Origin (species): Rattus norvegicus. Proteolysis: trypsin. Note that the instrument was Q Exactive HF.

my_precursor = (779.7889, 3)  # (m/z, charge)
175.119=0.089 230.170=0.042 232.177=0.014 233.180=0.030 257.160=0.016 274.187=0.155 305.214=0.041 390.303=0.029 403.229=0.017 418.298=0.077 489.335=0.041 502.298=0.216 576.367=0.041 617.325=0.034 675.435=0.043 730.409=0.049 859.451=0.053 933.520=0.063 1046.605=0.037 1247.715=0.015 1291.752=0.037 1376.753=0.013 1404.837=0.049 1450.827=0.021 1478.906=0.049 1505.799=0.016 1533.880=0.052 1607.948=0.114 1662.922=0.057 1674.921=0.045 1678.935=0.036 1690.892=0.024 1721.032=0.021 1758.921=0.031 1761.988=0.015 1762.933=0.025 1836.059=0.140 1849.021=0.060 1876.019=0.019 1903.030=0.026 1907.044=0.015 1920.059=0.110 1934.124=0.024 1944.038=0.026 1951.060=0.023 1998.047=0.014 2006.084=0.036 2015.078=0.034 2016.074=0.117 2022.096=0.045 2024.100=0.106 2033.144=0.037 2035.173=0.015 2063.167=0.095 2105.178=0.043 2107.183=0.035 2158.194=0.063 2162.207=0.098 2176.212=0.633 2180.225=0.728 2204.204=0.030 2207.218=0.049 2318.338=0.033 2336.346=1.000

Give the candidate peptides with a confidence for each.
(tmtpro)-LASVEELK(tmtpro)EIDVEVR (99%)

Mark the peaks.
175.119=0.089[y1+] 230.170=0.042[none] 232.177=0.014[none] 233.180=0.030[none] 257.160=0.016[y2-NH3+] 274.187=0.155[y2+] 305.214=0.041[whole tag] 390.303=0.029[a1+] 403.229=0.017[y3+] 418.298=0.077[b1+] 489.335=0.041[b2+] 502.298=0.216[y4+] 576.367=0.041[b3+] 617.325=0.034[y5+] 675.435=0.043[b4+] 730.409=0.049[y6+] 859.451=0.053[y7+] 933.520=0.063[b6+] 1046.605=0.037[b7+] 1247.715=0.015[none] 1291.752=0.037[y8+] 1376.753=0.013[none] 1404.837=0.049[y9+] 1450.827=0.021[none] 1478.906=0.049[b8+] 1505.799=0.016[none] 1533.880=0.052[y10+] 1607.948=0.114[b9+] 1662.922=0.057[y11+] 1674.921=0.045[none] 1678.935=0.036[none] 1690.892=0.024[none] 1721.032=0.021[b10+] 1758.921=0.031[none] 1761.988=0.015[y12+] 1762.933=0.025[none] 1836.059=0.140[b11+] 1849.021=0.060[y13+] 1876.019=0.019[none] 1903.030=0.026[y14-NH3+] 1907.044=0.015[none] 1920.059=0.110[y14+] 1934.124=0.024[none] 1944.038=0.026[none] 1951.060=0.023[none] 1998.047=0.014[none] 2006.084=0.036[none] 2015.078=0.034[none] 2016.074=0.117[none] 2022.096=0.045[none] 2024.100=0.106[none] 2033.144=0.037[none] 2035.173=0.015[none] 2063.167=0.095[none] 2105.178=0.043[none] 2107.183=0.035[none] 2158.194=0.063[none] 2162.207=0.098[none] 2176.212=0.633[none] 2180.225=0.728[none] 2204.204=0.030[none] 2207.218=0.049[none] 2318.338=0.033[none] 2336.346=1.000[none]

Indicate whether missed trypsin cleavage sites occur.
It contains 1, located after K8.

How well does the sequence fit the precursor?
0.0 ppm, based on a calculated m/z of 779.7889.